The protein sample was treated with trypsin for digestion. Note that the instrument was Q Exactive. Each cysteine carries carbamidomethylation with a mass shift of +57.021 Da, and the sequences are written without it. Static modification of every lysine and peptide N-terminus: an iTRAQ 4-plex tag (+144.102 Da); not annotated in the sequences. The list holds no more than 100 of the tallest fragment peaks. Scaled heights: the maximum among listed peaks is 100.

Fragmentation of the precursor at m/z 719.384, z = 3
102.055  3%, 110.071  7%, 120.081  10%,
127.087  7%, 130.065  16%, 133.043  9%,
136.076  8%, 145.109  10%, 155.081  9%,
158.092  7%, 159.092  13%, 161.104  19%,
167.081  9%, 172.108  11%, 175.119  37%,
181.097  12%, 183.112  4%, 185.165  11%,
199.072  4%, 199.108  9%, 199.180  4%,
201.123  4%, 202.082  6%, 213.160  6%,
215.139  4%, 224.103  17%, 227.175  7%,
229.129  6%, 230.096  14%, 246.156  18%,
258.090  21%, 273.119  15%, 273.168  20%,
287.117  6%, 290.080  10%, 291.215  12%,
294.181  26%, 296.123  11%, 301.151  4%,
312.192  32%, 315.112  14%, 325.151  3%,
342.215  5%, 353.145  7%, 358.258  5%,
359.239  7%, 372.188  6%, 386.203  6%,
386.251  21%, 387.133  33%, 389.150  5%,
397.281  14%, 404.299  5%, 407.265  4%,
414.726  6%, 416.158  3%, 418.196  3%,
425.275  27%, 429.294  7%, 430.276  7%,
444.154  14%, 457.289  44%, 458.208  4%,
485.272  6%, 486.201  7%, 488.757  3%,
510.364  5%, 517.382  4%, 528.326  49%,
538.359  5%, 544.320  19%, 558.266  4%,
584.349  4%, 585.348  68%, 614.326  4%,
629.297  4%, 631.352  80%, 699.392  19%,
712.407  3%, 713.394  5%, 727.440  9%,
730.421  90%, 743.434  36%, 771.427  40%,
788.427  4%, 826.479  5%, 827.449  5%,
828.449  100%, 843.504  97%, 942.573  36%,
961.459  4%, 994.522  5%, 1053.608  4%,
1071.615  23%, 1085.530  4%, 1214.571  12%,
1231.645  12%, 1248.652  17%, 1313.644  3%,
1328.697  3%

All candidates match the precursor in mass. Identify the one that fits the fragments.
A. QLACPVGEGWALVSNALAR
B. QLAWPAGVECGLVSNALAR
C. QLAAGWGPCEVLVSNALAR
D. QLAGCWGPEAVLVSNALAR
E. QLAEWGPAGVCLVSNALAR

Pick C, QLAAGWGPCEVLVSNALAR. Counting the matched b and y ions gives 12 for A, 12 for B, 22 for C, 14 for D and 12 for E.

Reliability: very high, 99%
Explained peaks: 102.055 is immonium E, 127.087 is int(GP-CO), 133.043 is immonium C(cam), 145.109 is whole tag, 155.081 is int(GP), 158.092 is y1-NH3, 159.092 is immonium W, 175.119 is y1, 185.165 is int(VL-CO), 202.082 is int(SN), 213.160 is int(VL), 229.129 is y2-NH3, 230.096 is int(PC-CO), 246.156 is y2, 258.090 is int(PC), 273.119 is int(SNA), 273.168 is b1, 290.080 is int(CE), 301.151 is int(VSN), 315.112 is int(GPC), 342.215 is y3-NH3, 358.258 is a2, 359.239 is y3, 372.188 is int(VSNA), 386.203 is int(SNAL), 386.251 is b2, 387.133 is int(PCE), 389.150 is int(CEV), 429.294 is a3, 430.276 is y4, 444.154 is int(GPCE), 457.289 is b3, 486.201 is int(PCEV), 528.326 is b4, 544.320 is y5, 585.348 is b5, 614.326 is y6-NH3, 631.352 is y6, 712.407 is y7-H2O, 730.421 is y7, 743.434 is a6, 771.427 is b6, 826.479 is y8-NH3, 828.449 is b7, 843.504 is y8, 942.573 is y9, 1053.608 is y10-H2O, 1071.615 is y10, 1085.530 is b9, 1214.571 is b10, 1231.645 is y11, 1313.644 is b11, 1328.697 is y12